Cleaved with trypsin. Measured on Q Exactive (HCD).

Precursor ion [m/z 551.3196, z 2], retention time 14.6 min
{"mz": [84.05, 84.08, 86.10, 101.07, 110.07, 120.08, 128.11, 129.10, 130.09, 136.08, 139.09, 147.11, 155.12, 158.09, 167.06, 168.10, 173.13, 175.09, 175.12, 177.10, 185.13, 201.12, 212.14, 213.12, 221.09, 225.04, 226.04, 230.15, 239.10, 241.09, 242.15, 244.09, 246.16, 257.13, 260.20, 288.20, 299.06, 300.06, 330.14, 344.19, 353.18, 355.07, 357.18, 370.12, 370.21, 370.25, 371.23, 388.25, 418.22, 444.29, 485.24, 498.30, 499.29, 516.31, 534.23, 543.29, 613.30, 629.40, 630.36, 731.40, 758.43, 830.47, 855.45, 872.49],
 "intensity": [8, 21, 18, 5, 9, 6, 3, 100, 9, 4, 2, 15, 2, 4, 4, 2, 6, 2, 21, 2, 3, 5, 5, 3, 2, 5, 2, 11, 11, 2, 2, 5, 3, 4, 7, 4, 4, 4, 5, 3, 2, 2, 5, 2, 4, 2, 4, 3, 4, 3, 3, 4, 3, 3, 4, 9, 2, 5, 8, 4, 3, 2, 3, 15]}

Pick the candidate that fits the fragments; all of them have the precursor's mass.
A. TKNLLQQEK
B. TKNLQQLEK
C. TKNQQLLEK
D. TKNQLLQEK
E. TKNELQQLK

It is E, TKNELQQLK. Matched b and y ion counts: 5 for A, 5 for B, 5 for C, 5 for D and 9 for E.

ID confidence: near certain
Annotated peaks:
- y1, 147.11
- y2, 260.20
- y3, 388.25
- y4, 516.31
- y5, 629.40
- y6, 758.43
- y7, 872.49
- b2, 230.15
- b3, 344.19
- y1-18, 129.10
- y1-17, 130.09
- y3-18, 370.25
- y3-17, 371.23
- y4-18, 498.30
- y4-17, 499.29
- y7-17, 855.45
- b2-18, 212.14
- b2-17, 213.12
- internal-NEL, 357.18
- internal-LQQ, 370.21
- internal-NELQ, 485.24
- immonium E-18, 84.05
- immonium K-17, 84.08
- immonium L/I, 86.10
- immonium Q, 101.07